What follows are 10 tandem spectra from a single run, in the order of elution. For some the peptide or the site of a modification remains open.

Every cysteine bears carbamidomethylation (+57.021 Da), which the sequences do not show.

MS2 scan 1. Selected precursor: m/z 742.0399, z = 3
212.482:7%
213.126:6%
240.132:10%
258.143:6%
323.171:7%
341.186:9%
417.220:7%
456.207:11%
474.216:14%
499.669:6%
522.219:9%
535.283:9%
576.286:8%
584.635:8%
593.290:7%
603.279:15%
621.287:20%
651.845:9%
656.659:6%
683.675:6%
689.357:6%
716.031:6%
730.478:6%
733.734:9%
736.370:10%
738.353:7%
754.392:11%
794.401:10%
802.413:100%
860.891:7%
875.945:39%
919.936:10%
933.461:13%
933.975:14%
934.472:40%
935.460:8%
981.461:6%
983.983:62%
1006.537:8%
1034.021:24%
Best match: GTVTDFPGFNERADAETLRK - fairly confident
Elemental formula: C96H150N28O33 | Cleavages seen: 5 of 19 | Observed mass: 2223.098 Da
Explained peaks: [(802.413, "y14 2+"), (983.983, "y17 2+"), (875.945, "y15 2+"), (621.287, "b6"), (603.279, "b6-H2O"), (474.216, "b5"), (933.461, "y16 2+"), (456.207, "b5-H2O"), (736.370, "p-NH3 3+"), (240.132, "b3-H2O"), (341.186, "b4-H2O"), (651.845, "y11 2+"), (593.290, "a6"), (258.143, "b3")]

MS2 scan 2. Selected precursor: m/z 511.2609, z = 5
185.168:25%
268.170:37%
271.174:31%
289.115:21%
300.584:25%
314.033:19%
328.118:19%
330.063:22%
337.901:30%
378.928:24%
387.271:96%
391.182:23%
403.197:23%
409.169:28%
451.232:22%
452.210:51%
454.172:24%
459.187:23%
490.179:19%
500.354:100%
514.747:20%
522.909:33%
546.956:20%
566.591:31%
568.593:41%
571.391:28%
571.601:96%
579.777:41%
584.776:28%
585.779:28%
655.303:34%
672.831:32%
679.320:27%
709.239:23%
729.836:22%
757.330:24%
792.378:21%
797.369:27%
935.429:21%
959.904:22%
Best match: KNCELFEKHGEYGFQNALIVR - tentative
Observed mass: 2551.268 Da
Explained peaks: [(500.354, "y4"), (387.271, "y3"), (452.210, "b7-H2O 2+"), (584.776, "b9-H2O 2+"), (571.391, "y5"), (792.378, "b6")]

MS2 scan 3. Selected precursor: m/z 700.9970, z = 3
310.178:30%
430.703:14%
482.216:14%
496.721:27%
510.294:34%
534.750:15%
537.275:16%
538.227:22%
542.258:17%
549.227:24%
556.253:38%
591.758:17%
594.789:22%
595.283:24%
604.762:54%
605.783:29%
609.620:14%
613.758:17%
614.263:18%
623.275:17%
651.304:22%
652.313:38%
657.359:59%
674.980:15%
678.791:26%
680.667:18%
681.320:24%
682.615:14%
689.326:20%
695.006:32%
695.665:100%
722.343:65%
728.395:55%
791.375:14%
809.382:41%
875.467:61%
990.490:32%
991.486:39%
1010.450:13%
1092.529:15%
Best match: VDDHALASSNTDFAFSLYK - confident
Elemental formula: C94H137N23O32 | Cleavages seen: 11 of 18 | Observed mass: 2099.969 Da
Explained peaks: [(722.343, "b7"), (875.467, "y7"), (657.359, "y5"), (728.395, "y6"), (604.762, "b12-H2O 2+"), (809.382, "b8"), (991.486, "y8 13C"), (556.253, "b11 2+"), (510.294, "y4"), (990.490, "y8"), (695.006, "p-H2O 3+"), (310.178, "y2"), (496.721, "b10-H2O 2+"), (678.791, "b13-NH3 2+"), (681.320, "y12-H2O 2+"), (594.789, "y10-NH3 2+"), (538.227, "b5"), (651.304, "b6"), (614.263, "b12 2+ 13C"), (613.758, "b12 2+"), (537.275, "y9-H2O 2+"), (791.375, "b8-H2O"), (1010.450, "b10")]

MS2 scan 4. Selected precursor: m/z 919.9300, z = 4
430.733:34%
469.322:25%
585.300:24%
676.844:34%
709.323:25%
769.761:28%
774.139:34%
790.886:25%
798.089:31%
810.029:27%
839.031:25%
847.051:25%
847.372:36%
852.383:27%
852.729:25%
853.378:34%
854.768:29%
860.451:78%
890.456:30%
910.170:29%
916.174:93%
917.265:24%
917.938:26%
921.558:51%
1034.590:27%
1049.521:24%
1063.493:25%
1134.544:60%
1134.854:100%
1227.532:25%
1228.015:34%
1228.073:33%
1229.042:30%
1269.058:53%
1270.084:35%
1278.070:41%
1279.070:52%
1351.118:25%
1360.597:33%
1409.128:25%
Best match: CCTESLVNRRPCFSDLTLDETYVPKPFDEK - tentative
Observed mass: 3675.691 Da
Explained peaks: [(860.451, "y7"), (1134.544, "b28 3+"), (1269.058, "b21-H2O 2+"), (1278.070, "b21 2+"), (430.733, "y7 2+"), (676.844, "y11 2+"), (852.383, "b21 3+"), (790.886, "y13 2+"), (1227.532, "b20 2+"), (1409.128, "b23 2+"), (585.300, "internal PKPFD")]

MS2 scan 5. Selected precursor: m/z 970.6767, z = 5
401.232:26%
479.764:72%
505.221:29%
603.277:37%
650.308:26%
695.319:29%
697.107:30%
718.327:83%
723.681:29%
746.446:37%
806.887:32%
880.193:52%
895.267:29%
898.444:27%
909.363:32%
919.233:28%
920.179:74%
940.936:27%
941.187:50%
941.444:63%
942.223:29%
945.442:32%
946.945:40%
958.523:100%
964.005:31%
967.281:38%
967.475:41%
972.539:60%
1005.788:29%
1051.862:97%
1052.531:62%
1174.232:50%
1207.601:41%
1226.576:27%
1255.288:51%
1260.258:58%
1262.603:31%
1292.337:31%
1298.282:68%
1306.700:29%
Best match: RPCFSDLTLDETYVPKPFDEKFFTFHADICTLPDTEKQIK - tentative
Observed mass: 4848.347 Da
Explained peaks: [(958.523, "y8"), (718.327, "b12 2+"), (479.764, "y8 2+"), (1260.258, "b31 3+"), (967.475, "p-NH3 5+ 13C"), (967.281, "p-NH3 5+"), (746.446, "y6"), (1226.576, "b30 3+")]

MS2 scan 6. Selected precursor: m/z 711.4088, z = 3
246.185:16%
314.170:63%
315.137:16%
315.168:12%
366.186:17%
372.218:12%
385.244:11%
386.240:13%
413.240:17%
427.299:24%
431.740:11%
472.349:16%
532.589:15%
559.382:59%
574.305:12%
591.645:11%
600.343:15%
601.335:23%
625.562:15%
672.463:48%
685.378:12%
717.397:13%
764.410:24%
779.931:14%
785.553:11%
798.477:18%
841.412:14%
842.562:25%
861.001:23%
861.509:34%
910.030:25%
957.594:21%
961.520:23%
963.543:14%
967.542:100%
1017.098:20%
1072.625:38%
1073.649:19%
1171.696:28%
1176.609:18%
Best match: VVDVGSKIYVDDGLISLLVK - confident
Elemental formula: C98H166N22O30 | Cleavages seen: 14 of 19 | Observed mass: 2131.205 Da
Explained peaks: [(967.542, "y18 2+"), (314.170, "b3"), (559.382, "y5"), (672.463, "y6"), (1072.625, "y10"), (1171.696, "y11"), (910.030, "y17 2+"), (842.562, "y8"), (961.520, "b9"), (957.594, "y9"), (798.477, "b8"), (413.240, "b4"), (246.185, "y2"), (472.349, "y4"), (386.240, "internal GSKI"), (685.378, "b7"), (385.244, "a4"), (785.553, "y7")]

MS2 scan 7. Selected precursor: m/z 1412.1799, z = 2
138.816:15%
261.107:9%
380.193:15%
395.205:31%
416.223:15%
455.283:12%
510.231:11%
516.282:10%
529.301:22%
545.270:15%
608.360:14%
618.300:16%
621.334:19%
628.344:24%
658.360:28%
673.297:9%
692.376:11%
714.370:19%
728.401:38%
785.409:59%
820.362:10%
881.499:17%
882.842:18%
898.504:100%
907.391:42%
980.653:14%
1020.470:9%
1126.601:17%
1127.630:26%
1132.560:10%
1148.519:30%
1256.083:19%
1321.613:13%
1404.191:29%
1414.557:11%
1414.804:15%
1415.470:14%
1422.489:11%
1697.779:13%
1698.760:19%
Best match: AISTGVQAGIPMPCFTTALSFYDGYR - fairly confident
Elemental formula: C127H191N31O38S2 | Cleavages seen: 11 of 25 | Observed mass: 2822.345 Da
Explained peaks: [(898.504, "b10"), (785.409, "b9"), (907.391, "y7"), (728.401, "b8"), (395.205, "y3"), (529.301, "b6"), (1126.601, "b12"), (1697.779, "y14"), (510.231, "y4"), (820.362, "y6"), (673.297, "y5"), (1020.470, "y8")]

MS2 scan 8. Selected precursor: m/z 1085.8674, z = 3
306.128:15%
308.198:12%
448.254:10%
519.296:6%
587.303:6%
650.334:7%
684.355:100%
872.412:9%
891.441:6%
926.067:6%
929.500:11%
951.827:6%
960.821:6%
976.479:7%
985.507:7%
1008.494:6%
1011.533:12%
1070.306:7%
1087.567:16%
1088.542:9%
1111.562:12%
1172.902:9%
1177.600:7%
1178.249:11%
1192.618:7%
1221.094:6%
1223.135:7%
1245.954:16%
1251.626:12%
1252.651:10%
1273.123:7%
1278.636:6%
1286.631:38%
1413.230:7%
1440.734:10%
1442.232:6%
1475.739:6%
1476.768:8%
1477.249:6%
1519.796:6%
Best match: SSFLPEDEKKELLDLLYEAYGMPPLASAE - tentative
Observed mass: 3254.580 Da
Explained peaks: [(684.355, "y7"), (1286.631, "b22 2+"), (306.128, "y3"), (308.198, "internal PPL"), (929.500, "b16 2+"), (872.412, "y9"), (1475.739, "b26 2+"), (587.303, "y6"), (1221.094, "b21 2+")]

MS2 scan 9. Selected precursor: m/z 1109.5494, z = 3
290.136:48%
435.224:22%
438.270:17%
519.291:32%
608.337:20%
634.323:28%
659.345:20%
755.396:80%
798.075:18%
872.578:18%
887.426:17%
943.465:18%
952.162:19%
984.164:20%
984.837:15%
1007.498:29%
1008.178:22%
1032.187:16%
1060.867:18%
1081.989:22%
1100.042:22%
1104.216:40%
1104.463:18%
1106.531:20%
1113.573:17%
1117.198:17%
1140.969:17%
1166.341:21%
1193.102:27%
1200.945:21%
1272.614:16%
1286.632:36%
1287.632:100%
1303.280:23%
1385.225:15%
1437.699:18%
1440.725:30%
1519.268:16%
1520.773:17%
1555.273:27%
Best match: SSFLPEDEKKELLDLLYEAYGMPPLASAAE - tentative
Observed mass: 3325.626 Da
Explained peaks: [(755.396, "y8"), (290.136, "y3"), (1286.632, "b22 2+"), (435.224, "b4"), (1106.531, "y11"), (943.465, "y10"), (1437.699, "y26-H2O 2+"), (1272.614, "b11-H2O"), (1519.268, "b27 2+")]

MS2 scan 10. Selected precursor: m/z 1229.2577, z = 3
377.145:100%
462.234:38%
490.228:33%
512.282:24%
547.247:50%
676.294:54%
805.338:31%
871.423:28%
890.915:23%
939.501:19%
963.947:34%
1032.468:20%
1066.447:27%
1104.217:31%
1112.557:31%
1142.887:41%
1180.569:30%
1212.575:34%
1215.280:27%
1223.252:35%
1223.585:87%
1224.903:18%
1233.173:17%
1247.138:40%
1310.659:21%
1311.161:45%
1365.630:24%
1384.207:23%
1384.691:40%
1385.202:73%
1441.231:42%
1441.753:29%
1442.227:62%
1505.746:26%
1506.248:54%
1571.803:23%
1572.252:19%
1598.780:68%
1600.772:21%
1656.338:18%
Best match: FNDLGEENFQGLVLIAFSQYLQQCPFDEHVK - fairly confident
Elemental formula: C168H245N41O51S | Cleavages seen: 9 of 30 | Observed mass: 3684.751 Da
Explained peaks: [(377.145, "b3"), (1223.585, "p-NH3 3+"), (1598.780, "y27 2+"), (1506.248, "y25 2+ 13C"), (676.294, "b6"), (547.247, "b5"), (1311.161, "y22 2+ 13C"), (1441.231, "y24 2+"), (462.234, "a4"), (1223.252, "p-H2O 3+"), (490.228, "b4"), (805.338, "b7"), (871.423, "y7"), (1066.447, "b9"), (1505.746, "y25 2+"), (512.282, "y4"), (1384.207, "y23 2+"), (1310.659, "y22 2+")]

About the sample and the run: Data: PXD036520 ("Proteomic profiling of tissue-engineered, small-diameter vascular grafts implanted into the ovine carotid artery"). Sample species: Ovis aries. Cleaved with trypsin. These spectra were measured on timsTOF Pro.